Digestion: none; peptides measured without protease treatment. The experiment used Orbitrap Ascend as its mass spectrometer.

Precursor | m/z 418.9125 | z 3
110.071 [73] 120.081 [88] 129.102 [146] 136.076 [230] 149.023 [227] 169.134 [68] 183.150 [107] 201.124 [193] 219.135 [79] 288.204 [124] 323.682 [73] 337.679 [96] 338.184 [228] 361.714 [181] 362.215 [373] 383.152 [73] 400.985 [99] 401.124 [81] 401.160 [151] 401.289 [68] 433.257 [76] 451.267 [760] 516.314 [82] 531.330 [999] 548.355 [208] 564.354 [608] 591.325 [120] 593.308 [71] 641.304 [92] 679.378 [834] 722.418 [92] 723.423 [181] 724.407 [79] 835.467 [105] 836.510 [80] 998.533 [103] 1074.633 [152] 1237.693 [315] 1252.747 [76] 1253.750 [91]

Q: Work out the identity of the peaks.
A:
338.184  y2
451.267  y3
564.354  y4
679.378  y5
835.467  y7
998.533  y8
129.102  b2++
433.257  y3-H2O
337.679  b6-NH3++
136.076  imm. Y

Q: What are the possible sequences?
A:
* KKYGVDLIRY | very high, 99%

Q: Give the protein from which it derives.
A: WD repeat-containing protein 82 (WDR82, Q6UXN9), residues 62 to 71.

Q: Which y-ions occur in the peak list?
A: y2, y3, y4, y5, y7 and y8.

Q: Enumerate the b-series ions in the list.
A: b2.

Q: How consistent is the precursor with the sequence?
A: That is an error of +2.0 ppm, since the calculated m/z is 418.9117.